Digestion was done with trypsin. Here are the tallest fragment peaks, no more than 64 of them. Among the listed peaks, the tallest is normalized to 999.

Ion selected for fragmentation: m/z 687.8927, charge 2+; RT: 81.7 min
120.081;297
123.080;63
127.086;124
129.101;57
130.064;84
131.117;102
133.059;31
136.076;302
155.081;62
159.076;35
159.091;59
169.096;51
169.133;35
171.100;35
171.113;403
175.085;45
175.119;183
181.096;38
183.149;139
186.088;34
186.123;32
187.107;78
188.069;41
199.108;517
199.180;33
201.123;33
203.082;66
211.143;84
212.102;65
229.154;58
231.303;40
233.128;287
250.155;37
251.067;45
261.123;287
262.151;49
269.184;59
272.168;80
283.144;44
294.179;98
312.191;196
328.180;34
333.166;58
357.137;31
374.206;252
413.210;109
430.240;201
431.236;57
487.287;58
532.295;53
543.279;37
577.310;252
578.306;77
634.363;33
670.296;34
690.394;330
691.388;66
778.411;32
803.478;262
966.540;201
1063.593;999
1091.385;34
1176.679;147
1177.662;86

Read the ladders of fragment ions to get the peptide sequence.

Precursor m/z 687.8927 at 2+ works out to 1373.771 Da neutral mass.

Here is the y series, read from the C-terminus and starting from water plus a proton (19.018):
y1 175.119: +156.101 = R
y2 262.151: +87.032 = S
y4 430.240: +168.089 = a gap, perhaps A + P
y5 577.310: +147.070 = F
y6 690.394: +113.084 = L/I
y7 803.478: +113.084 = L/I
y8 966.540: +163.062 = Y
y9 1063.593: +97.053 = P
y10 1176.679: +113.086 = L/I
Final y -> MH+: 198.10 = a gap, perhaps P + T

b ladder, read from the N-terminal end, beginning with a proton (1.007):
b2 199.108: +198.101 = a gap, perhaps P + T
b3 312.191: +113.083 = L/I

That gives {198.101}LPYLLF{168.089}SR; these steps do not settle the rest. L stands for leucine or isoleucine, which have the same mass.

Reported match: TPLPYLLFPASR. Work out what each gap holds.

TP weighs 198.100, for the gap of 198.101.
PA weighs 168.090, for the gap of 168.089.
Total: 1373.771 Da calculated, 1373.771 Da from the precursor.

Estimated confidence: 0.99
Ion assignments:
120.081,imm. F
136.076,imm. Y
159.076,int. AS
169.096,int. PA
171.113,a2
175.119,y1
181.096,b2-H2O
183.149,int. PL-CO
199.108,b2
211.143,int. PL
233.128,int. PY-CO
261.123,int. PY
262.151,y2
294.179,b3-H2O
312.191,b3
374.206,int. LPY
413.210,y4-NH3
430.240,y4
532.295,y9++
577.310,y5
634.363,int. PYLLF
690.394,y6
803.478,y7
966.540,y8
1063.593,y9
1176.679,y10